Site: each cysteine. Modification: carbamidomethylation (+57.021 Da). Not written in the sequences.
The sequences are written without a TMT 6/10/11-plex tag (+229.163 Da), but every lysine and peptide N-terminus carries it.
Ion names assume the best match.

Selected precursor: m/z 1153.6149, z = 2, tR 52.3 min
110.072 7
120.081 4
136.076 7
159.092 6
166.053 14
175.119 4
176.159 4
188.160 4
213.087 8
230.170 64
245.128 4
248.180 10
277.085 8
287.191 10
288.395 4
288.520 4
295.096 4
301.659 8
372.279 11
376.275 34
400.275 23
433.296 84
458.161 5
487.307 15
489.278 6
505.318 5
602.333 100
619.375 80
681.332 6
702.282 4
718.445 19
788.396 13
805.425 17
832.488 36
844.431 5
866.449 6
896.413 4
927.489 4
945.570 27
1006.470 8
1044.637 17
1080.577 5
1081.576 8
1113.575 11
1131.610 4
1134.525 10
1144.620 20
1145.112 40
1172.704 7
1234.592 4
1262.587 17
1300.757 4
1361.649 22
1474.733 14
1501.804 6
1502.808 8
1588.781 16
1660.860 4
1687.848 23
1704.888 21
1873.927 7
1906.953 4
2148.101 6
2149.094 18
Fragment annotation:
159.092 → immonium W
230.170 → intact tag
287.191 → b_1
372.279 → a_2
376.275 → y_1
400.275 → b_2
433.296 → y_2
487.307 → b_3
602.333 → b_4
619.375 → y_3
718.445 → y_4
788.396 → b_6
832.488 → y_5
844.431 → y_12-17^2
945.570 → y_6
1006.470 → b_7
1044.637 → y_7
1134.525 → b_8
1172.704 → y_8
1234.592 → a_9
1262.587 → b_9
1300.757 → y_9
1361.649 → b_10
1474.733 → b_11
1501.804 → y_10-17
1502.808 → y_10-17 M+1
1588.781 → b_12
1687.848 → b_13
1704.888 → y_12
1873.927 → b_14
1906.953 → y_14
Putative peptide: GLSDGEW[+31.9898]QQVLNVWGK
Confidence: fairly confident, 90%
PTMs: dioxidation on W7; Share of listed intensity explained: 73%; Bond coverage: 14 of 15; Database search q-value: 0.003; From protein: Myoglobin (MB, P68082); Species: Equus caballus; Precursor neutral mass: 2305.215 Da; Stretches of unproven order: G5-E6

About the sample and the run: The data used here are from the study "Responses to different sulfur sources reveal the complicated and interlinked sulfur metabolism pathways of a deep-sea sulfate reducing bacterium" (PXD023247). Organism of origin: Oceanidesulfovibrio marinus. Protease: trypsin. MS instrument: Q Exactive Plus | fragmentation: HCD.